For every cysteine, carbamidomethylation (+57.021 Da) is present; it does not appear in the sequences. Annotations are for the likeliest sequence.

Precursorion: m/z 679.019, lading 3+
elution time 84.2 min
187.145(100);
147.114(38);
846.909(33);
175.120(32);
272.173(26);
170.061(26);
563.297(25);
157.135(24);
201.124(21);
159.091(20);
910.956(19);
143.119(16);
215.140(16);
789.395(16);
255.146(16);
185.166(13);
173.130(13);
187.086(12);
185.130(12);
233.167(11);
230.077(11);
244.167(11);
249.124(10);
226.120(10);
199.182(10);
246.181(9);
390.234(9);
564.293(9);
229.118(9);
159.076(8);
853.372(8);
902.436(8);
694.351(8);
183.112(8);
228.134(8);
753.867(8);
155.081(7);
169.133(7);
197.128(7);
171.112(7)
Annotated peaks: y1 = 147.114, y2 = 246.181, y4 = 390.234, y14++ = 789.395, y15++ = 846.909, y16++ = 910.956, b2 = 215.140, y12-H2O++ = 694.351, y16-NH3++ = 902.436, b2-H2O = 197.128, a2 = 187.145, int(AL-CO) = 157.135, int(AL) = 185.130, Imm-W = 159.091
Possible identities:
1. TLKDATNEALRDWMGSVK: probable
Modified residues: none | Molecular formula: C87H143N25O29S | Monoisotopic mass: 2034.0204 Da | Explained intensity: 48% | Backbone bonds with an ion: 6 of 17 | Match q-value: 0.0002 | Precursor neutral mass: 2034.035 Da | Stretches of unproven order: T1-L2, A5-M14, G15-S16

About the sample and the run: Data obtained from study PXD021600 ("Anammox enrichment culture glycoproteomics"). The study covers Candidatus Kuenenia stuttgartensis and Candidatus Brocadia sapporoensis. Conditions of this sample: material: enrichment culture biomass. Proteins were proteolysed with trypsin. Fragment spectra were generated by HCD and measured on Q Exactive.